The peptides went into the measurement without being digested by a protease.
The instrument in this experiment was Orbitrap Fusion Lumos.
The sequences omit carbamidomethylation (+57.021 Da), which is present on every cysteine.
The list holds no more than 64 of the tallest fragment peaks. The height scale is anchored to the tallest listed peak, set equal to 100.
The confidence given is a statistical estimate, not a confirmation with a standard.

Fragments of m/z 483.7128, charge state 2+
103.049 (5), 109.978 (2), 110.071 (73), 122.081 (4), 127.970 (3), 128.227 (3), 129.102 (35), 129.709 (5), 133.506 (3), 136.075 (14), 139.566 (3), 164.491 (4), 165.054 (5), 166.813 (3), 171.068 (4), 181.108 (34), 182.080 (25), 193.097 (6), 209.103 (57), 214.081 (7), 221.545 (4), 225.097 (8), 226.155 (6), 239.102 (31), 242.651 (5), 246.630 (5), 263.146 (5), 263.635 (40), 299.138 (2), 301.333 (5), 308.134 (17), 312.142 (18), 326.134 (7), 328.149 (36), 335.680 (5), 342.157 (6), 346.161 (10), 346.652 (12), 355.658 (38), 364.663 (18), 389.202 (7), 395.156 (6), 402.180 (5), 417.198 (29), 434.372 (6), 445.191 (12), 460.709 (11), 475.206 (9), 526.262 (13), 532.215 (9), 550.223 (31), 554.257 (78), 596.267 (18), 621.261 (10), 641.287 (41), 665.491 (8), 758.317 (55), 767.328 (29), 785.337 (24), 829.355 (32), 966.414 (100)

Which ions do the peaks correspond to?
182.080 -> y1; 239.102 -> y2; 326.134 -> y3; 550.223 -> y5; 621.261 -> y6; 758.317 -> y7; 829.355 -> y8; 209.103 -> b2; 346.161 -> b3; 417.198 -> b4; 554.257 -> b5; 641.287 -> b6; 364.663 -> b7++; 785.337 -> b8; 395.156 -> y4-H2O; 532.215 -> y5-H2O; 328.149 -> b3-H2O; 312.142 -> b6-H2O++; 355.658 -> b7-H2O++; 767.328 -> b8-H2O; 181.108 -> a2; 389.202 -> a4; 526.262 -> a5; 966.414 -> prec; 225.097 -> internal HS; 110.071 -> immonium H; 136.075 -> immonium Y

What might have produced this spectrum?
HAHAHSSGY - secure, 99%

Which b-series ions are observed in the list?
b2, b3, b4, b5, b6, b7 and b8.

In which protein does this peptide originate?
SOSS complex subunit C (INIP, Q9NRY2, Homo sapiens), residues 74 to 82.